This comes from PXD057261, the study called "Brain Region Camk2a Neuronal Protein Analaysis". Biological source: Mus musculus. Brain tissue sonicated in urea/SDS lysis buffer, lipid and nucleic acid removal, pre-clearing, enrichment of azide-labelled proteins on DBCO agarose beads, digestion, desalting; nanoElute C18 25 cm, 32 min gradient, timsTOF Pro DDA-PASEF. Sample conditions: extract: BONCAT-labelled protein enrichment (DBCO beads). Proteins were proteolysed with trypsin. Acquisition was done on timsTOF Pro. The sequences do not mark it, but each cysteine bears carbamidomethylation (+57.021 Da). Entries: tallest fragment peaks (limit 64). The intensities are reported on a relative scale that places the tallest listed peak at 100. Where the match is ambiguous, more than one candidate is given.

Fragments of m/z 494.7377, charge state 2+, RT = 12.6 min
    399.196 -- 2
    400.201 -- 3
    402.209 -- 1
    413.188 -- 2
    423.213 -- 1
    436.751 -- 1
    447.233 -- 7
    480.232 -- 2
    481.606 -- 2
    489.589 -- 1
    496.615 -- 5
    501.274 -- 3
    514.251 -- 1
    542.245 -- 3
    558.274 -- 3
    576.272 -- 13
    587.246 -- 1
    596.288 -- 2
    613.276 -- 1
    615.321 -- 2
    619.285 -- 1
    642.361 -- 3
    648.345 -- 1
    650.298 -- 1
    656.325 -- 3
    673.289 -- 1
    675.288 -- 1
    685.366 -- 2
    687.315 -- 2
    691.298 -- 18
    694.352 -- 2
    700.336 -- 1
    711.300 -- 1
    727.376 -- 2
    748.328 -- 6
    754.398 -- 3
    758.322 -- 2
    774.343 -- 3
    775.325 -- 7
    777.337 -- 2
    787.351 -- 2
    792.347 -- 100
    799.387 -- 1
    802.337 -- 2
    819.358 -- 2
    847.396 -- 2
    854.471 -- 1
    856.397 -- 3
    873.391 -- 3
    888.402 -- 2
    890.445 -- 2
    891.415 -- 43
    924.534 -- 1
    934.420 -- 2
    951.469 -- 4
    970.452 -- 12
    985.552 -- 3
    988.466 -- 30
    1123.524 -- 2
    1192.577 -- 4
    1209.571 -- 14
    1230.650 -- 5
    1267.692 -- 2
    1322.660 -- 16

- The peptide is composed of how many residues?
  9 residues long.

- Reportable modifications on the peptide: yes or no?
  None to report.

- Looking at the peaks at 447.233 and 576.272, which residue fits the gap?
  The separation is 129.039, consistent with glutamate (E) at residue mass 129.043.

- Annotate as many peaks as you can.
    447.233 y4
  576.272 y5 +E
  691.298 y6 +D
  792.347 y7 +T
  891.415 y8 +V
  542.245 b5
  673.289 y6-18
  774.343 y7-18
  775.325 y7-17
  514.251 a5
  988.466 precursor

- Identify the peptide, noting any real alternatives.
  {"PVTDENGTR": "99%"}

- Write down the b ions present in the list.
  b5.

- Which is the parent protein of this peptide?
  Sideroflexin-1 (Sfxn1, Q99JR1), residues 206 to 214.